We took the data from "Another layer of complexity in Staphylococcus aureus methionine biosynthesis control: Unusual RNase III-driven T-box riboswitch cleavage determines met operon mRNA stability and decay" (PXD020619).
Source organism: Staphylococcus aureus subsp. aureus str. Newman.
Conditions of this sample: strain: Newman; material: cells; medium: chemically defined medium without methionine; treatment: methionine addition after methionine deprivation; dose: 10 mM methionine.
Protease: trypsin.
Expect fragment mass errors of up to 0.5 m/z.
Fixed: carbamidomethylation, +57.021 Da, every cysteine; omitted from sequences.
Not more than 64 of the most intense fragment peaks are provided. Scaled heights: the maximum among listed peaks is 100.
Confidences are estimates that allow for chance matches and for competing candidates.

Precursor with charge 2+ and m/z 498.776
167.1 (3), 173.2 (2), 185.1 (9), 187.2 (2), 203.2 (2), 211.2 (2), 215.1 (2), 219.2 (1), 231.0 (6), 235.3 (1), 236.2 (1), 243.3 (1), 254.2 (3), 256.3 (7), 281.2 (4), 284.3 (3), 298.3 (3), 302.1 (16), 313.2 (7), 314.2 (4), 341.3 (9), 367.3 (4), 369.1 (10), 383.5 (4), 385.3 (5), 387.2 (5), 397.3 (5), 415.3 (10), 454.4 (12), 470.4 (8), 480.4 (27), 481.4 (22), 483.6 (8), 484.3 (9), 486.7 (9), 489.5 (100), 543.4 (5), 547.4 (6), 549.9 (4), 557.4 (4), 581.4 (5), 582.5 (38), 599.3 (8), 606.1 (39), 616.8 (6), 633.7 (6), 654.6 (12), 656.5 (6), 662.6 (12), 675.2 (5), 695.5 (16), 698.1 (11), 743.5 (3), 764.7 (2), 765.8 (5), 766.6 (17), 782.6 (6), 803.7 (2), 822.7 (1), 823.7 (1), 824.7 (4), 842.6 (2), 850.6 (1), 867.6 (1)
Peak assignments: 254.2 = y(2) +VK(+8) | 341.3 = y(3) +S | 454.4 = y(4) +L | 582.5 = y(5) +Q | 695.5 = y(6) +I | 766.6 = y(7) +A | 231.0 = b(2) +DD | 302.1 = b(3) +A | 415.3 = b(4) +I | 543.4 = b(5) +Q | 656.5 = b(6) +L | 743.5 = b(7) +S | 842.6 = b(8) +V | 284.3 = b(3)-18 | 397.3 = b(4)-18 | 203.2 = a(2) | 489.5 = precursor-18^2
First choice: DDAIQLSVK(+8) (very strong)
Modified residues: a heavy SILAC label on K9 | Elemental formula: C36[13C]6H73N9[15N]2O16 | Backbone bonds with an ion: 7 of 8 | Measured neutral mass: 995.537 Da | Order not shown by the fragments: none